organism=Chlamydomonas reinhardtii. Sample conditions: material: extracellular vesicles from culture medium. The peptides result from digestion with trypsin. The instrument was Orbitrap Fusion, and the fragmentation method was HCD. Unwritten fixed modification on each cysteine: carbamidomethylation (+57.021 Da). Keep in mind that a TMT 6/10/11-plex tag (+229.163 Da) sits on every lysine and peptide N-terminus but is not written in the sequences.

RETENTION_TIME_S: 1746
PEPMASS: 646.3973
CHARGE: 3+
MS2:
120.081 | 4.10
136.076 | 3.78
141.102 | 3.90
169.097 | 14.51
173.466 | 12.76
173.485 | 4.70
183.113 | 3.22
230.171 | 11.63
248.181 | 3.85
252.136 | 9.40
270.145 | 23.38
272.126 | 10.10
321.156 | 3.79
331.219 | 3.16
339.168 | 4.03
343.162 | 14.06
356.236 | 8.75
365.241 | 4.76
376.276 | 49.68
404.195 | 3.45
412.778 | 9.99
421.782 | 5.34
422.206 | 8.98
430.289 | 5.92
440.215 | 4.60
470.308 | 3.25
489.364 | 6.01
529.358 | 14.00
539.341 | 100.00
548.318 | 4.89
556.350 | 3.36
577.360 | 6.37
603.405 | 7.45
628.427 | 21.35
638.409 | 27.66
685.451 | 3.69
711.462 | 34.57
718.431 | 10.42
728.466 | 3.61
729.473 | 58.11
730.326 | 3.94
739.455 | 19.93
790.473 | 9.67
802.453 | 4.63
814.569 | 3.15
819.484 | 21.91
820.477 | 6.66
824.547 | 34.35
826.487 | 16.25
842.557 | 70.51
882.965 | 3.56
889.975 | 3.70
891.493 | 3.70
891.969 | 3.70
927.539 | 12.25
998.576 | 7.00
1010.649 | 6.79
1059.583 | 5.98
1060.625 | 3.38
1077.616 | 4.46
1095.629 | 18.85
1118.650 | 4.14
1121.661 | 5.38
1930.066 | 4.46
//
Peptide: TVVVTLPATSTVYK (confidence 99%)
Modifications: only the fixed ones
Molecular formula: C84[13C]8H155N17[15N]2O25
Mass error: +2.6 ppm
Cleavages seen: 13 of 13
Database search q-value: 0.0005
Organism: Chlamydomonas reinhardtii
Order taken from the database: none
Assignments:
ion	m/z
y1	376.276
y2	539.341
y3	638.409
y4	739.455
y5	826.487
y6	927.539
y7	998.576
y8	1095.629
y8++	548.318
b1	331.219
b2	430.289
b3	529.358
b4	628.427
b5	729.473
b6	842.557
b8	1010.649
y8-H2O	1077.616
b5-H2O	711.462
b6-H2O	824.547
int. PA-CO	141.102
int. PA	169.097
int. PAT-H2O	252.136
int. PAT	270.145
immonium Y	136.076
whole tag	230.171